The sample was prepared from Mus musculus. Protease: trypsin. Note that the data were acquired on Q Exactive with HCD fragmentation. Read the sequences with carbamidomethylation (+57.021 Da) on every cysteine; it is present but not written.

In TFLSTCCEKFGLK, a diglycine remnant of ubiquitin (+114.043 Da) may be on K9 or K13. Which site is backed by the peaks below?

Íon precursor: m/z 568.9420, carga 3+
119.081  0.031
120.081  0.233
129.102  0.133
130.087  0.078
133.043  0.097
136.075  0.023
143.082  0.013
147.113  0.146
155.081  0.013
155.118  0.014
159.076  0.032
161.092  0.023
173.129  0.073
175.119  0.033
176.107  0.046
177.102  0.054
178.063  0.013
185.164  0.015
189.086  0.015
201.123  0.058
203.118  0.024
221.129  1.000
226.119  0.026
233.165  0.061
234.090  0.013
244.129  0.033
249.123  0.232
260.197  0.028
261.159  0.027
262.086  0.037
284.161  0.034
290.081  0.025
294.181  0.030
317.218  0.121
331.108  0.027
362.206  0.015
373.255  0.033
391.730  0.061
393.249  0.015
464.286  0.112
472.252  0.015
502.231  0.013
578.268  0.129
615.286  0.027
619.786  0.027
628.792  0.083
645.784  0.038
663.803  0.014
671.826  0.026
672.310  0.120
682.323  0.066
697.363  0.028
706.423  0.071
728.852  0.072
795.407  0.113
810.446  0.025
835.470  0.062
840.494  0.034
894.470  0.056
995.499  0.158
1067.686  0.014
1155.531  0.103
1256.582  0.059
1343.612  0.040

K9 accounts for y1 at 147.113, y3 at 317.218 and y4 at 464.286, which K13 cannot do. The peptide is TFLSTCCEK[+114.0429]FGLK, with the modification on K9.

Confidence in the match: confident
Assignments: 120.081 is immonium F, 129.102 is y1-18, 130.087 is y1-17, 133.043 is immonium C(cam), 147.113 is y1, 161.092 is ST-28 internal, 173.129 is LS-28 internal, 189.086 is ST internal, 201.123 is LS internal, 221.129 is a2, 233.165 is FL-28 internal, 234.090 is TC-28 internal, 249.123 is b2, 260.197 is y2, 261.159 is FL internal, 262.086 is TC internal, 290.081 is CE internal, 317.218 is y3, 362.206 is b3, 464.286 is y4, 578.268 is y8^2, 619.786 is y9-18^2, 628.792 is y9^2, 663.803 is y10-17^2, 672.310 is y10^2, 706.423 is y5, 728.852 is y11^2, 835.470 is y6, 995.499 is y7, 1155.531 is y8, 1256.582 is y9, 1343.612 is y10